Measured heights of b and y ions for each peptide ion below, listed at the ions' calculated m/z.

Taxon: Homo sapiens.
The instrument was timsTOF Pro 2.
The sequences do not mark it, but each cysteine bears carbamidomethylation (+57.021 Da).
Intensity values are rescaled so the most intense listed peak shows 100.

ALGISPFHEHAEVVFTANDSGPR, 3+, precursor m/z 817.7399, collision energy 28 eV
[416.225] 42 = y4
[442.266] 91 = b5
[645.295] 61 = y6
[694.852] 73 = b13 2+
[716.332] 58 = y7
[744.386] 43 = b14 2+
[817.380] 65 = y8
[903.962] 79 = b17 2+
[964.448] 75 = y9
[1018.497] 100 = b19 2+
[1048.993] 48 = y19 2+
[1062.013] 99 = b20 2+
[1063.517] 42 = y10
[1134.046] 40 = y21 2+

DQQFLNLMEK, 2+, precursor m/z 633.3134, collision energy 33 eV
[244.093] 52 = b2
[372.151] 100 = b3
[407.196] 54 = y3
[519.220] 52 = b4
[632.304] 34 = b5
[634.323] 50 = y5
[747.407] 42 = y6
[894.475] 56 = y7
[1022.534] 84 = y8

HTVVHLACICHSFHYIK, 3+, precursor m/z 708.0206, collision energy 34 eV
[239.114] 67 = b2
[423.260] 75 = y3
[437.251] 40 = b4
[546.258] 78 = y8 2+
[560.319] 88 = y4
[574.310] 50 = b5
[664.821] 97 = b11 2+
[687.394] 46 = b6
[708.337] 77 = b12 2+
[758.431] 55 = b7
[794.420] 52 = y6
[843.406] 100 = y13 2+
[850.401] 42 = b14 2+
[892.940] 50 = y14 2+
[931.478] 66 = y7
[931.932] 26 = b15 2+
[942.474] 65 = y15 2+
[992.998] 86 = y16 2+
[1091.509] 32 = y8
[1191.576] 40 = b10
[1204.593] 22 = y9
[1364.624] 40 = y10

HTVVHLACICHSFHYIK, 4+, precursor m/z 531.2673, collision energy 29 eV
[287.658] 59 = b5 2+
[338.182] 50 = b3
[344.200] 73 = b6 2+
[423.260] 40 = y3
[437.251] 75 = b4
[459.734] 66 = b8 2+
[516.276] 100 = b9 2+
[560.319] 63 = y4
[574.310] 62 = b5
[596.292] 54 = b10 2+
[664.821] 30 = b11 2+
[682.816] 54 = y10 2+
[687.394] 40 = b6
[707.388] 12 = y5
[708.337] 36 = b12 2+
[718.334] 39 = y11 2+
[774.876] 48 = y12 2+
[781.871] 55 = b13 2+
[794.420] 67 = y6
[843.406] 29 = y13 2+
[850.401] 35 = b14 2+
[931.478] 49 = y7
[1204.593] 35 = y9

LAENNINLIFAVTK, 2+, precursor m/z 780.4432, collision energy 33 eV
[248.160] 38 = y2
[314.171] 34 = b3
[347.229] 55 = y3
[418.266] 45 = y4
[542.257] 50 = b5
[565.334] 71 = y5
[655.341] 79 = b6
[678.419] 58 = y6
[769.384] 49 = b7
[791.503] 19 = y7
[882.468] 37 = b8
[905.545] 100 = y8
[995.552] 31 = b9
[1018.630] 45 = y9
[1132.672] 48 = y10
[1246.715] 25 = y11
[1312.726] 23 = b12
[1375.758] 23 = y12
[1446.795] 39 = y13

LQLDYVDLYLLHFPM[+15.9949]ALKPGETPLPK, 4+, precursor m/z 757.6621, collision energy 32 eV
[242.150] 100 = b2
[244.166] 28 = y2
[470.261] 57 = b4
[555.350] 59 = y5
[633.324] 48 = b5
[684.393] 37 = y6
[697.889] 90 = y13 2+
[732.393] 53 = b6
[838.467] 44 = y8
[839.953] 87 = y15 2+
[847.420] 64 = b7
[966.562] 17 = y9
[974.997] 81 = b16 2+
[1148.624] 50 = y20 2+

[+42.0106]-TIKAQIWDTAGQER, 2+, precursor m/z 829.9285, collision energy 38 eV
[489.242] 70 = y4
[560.279] 50 = y5
[584.340] 43 = b5
[661.326] 88 = y6
[697.424] 100 = b6
[776.353] 78 = y7
[883.504] 53 = b7
[962.433] 82 = y8
[998.531] 60 = b8
[1075.517] 99 = y9
[1170.615] 53 = b10
[1203.575] 51 = y10

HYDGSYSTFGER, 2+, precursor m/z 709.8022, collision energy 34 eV
[301.130] 59 = b2
[416.156] 54 = b3
[560.210] 100 = b5
[723.273] 49 = b6
[859.394] 57 = y7
[1003.448] 30 = y9
[1118.475] 74 = y10
[1281.538] 58 = y11